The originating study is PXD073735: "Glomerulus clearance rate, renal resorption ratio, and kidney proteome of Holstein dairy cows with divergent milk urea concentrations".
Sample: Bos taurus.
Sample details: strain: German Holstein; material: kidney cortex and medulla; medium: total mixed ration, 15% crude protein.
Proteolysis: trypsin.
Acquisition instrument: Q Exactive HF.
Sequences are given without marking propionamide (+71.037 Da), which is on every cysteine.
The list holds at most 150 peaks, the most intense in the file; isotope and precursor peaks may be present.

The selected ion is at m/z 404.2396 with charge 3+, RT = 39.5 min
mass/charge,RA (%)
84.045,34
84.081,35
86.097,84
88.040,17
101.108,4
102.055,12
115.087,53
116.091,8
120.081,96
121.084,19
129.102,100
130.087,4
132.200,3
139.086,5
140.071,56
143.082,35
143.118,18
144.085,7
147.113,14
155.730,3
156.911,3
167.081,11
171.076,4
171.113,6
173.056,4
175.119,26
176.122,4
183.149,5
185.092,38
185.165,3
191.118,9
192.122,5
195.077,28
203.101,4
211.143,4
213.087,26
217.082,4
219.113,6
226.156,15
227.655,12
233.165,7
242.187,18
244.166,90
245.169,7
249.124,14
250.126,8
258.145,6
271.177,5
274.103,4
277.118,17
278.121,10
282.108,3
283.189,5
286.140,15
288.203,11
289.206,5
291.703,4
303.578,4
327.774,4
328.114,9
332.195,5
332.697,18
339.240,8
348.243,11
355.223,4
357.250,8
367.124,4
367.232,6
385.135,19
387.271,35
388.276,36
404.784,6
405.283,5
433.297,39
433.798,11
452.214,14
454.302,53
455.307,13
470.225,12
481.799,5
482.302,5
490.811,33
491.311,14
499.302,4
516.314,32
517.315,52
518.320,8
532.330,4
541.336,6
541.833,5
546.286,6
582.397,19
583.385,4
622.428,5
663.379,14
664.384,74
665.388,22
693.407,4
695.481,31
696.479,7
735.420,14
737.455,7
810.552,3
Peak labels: 147.113 y1 | 244.166 y2 | 357.250 y3 | 454.302 y4 | 227.655 y4++ | 582.397 y5 | 291.703 y5++ | 695.481 y6 | 348.243 y6++ | 433.297 y8++ | 490.811 y9++ | 541.336 y10++ | 129.102 y1-H2O | 130.087 y1-NH3 | 226.156 y2-H2O | 339.240 y3-H2O | 283.189 y5-NH3++ | 482.302 y9-NH3++ | 532.330 y10-H2O++ | 213.087 b2-H2O | 328.114 b3-H2O | 385.135 b4-H2O | 102.055 a1 | 203.101 a2 | 274.103 internal TDG | 286.140 internal DGI | 84.045 immonium E-H2O | 84.081 immonium K-NH3 | 86.097 immonium L/I | 88.040 immonium D | 101.108 immonium K | 245.169 y2 isotope | 433.798 y8++ isotope | 455.307 y4 isotope | 491.311 y9++ isotope | 541.833 y10++ isotope | 696.479 y6 isotope
Top hit: ETDGILKPLPK
How sure: 0.99
Monoisotopic mass: 1209.6969 Da
Precursor error: +0.1 ppm
Intensity explained: 45%
Backbone bonds with an ion: 9 of 10
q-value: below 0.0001
Order not shown by the fragments: G4-I5